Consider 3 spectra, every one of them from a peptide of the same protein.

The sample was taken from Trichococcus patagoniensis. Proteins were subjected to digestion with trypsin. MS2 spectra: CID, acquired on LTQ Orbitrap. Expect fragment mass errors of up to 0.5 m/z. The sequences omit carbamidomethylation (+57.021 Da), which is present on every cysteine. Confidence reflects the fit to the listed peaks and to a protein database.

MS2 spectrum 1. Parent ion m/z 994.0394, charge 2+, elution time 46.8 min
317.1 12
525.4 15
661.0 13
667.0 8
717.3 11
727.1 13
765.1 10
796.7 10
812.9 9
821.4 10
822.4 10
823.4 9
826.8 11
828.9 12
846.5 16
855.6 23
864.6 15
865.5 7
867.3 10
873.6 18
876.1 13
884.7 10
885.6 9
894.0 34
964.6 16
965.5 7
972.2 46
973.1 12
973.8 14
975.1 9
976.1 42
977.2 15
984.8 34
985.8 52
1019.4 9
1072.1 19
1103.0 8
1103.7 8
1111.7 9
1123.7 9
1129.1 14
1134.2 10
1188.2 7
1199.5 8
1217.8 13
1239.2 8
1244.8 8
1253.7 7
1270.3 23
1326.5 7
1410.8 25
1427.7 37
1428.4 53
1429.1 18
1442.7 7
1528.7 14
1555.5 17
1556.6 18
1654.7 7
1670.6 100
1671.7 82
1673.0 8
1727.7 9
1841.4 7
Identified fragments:
y3 317.1
y7 717.3
y14^2 765.1
y15-18^2 812.9
b9-17 867.3
y17^2 894.0
y9 972.2
y9 M+1 973.1
precursor-18^2 984.8
precursor-17^2 985.8
y11-18 1199.5
b12 1270.3
y13 1427.7
b14 1442.7
y14 1528.7
b15 1555.5
b15 M+1 1556.6
b16 1670.6
b16 M+1 1671.7
b17 1727.7
Hits:
1. SLGSNTPINMVRATIDGLK [confident]

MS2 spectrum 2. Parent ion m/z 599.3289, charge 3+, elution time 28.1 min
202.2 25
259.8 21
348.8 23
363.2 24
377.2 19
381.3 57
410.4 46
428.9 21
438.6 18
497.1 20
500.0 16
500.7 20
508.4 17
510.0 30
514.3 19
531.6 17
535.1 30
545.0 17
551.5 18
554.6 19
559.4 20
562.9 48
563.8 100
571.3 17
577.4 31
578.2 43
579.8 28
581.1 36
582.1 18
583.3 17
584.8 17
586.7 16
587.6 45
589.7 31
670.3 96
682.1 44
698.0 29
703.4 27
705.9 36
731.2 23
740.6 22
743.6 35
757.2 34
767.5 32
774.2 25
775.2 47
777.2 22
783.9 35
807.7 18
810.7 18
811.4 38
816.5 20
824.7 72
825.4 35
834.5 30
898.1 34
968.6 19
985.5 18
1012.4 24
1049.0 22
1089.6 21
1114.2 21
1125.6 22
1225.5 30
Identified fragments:
y3 381.3
y10^2 563.8
b5 571.3
b6 670.3
y6 682.1
b14^2 757.2
b7 767.5
y7 811.4
b15-18^2 816.5
b15^2 825.4
y15^2 834.5
b9 985.5
y11 1225.5
Hits:
1. KSLIEVPMSESTIPHK [confident]

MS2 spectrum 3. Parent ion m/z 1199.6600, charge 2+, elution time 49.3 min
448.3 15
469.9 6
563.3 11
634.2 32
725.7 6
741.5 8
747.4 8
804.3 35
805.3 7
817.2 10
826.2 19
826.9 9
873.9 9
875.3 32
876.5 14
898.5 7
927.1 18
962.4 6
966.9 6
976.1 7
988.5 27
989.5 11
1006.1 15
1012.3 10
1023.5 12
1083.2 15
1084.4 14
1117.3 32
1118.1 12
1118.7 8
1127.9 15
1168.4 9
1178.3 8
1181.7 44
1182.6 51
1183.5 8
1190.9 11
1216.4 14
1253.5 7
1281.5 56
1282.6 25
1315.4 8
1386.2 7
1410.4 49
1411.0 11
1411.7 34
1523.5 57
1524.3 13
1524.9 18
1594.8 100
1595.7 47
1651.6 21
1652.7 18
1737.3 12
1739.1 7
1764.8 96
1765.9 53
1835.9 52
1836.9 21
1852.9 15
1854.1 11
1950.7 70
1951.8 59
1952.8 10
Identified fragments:
y4 448.3
y5 563.3
y6 634.2
y7 747.4
y8 804.3
y8 M+1 805.3
b19^2 826.2
y9 875.3
y18^2 898.5
y19^2 927.1
y20^2 962.4
b22-18^2 966.9
b22^2 976.1
y10 988.5
y10 M+1 989.5
y21^2 1006.1
b12 1012.3
b13 or b24^2 1083.2
y11 1117.3
y24-18^2 1118.7
y24^2 1127.9
b14 1182.6
b14 M+1 1183.5
y12 1216.4
a15 1253.5
b15 1281.5
b15 M+1 1282.6
y13 1315.4
b16 1410.4
b17 1523.5
b17 M+1 1524.3
b18 1594.8
b18 M+1 1595.7
b19 1651.6
b19 M+1 1652.7
b20 1764.8
b20 M+1 1765.9
b21 1835.9
b21 M+1 1836.9
y19 1852.9
y19 M+1 1854.1
b22 1950.7
b22 M+1 1951.8
Hits:
1. SGSGVSAGGPVRAVVELAGIADITSK [confident]

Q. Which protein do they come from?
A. Small ribosomal subunit protein uS5 (rpsE, A0A2T5IP79).

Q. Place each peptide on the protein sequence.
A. KSLIEVPMSESTIPHK (69-84), SGSGVSAGGPVRAVVELAGIADITSK (101-126), SLGSNTPINMVRATIDGLK (127-145).

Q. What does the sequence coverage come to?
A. Together they cover 61 out of 166 residues (37%).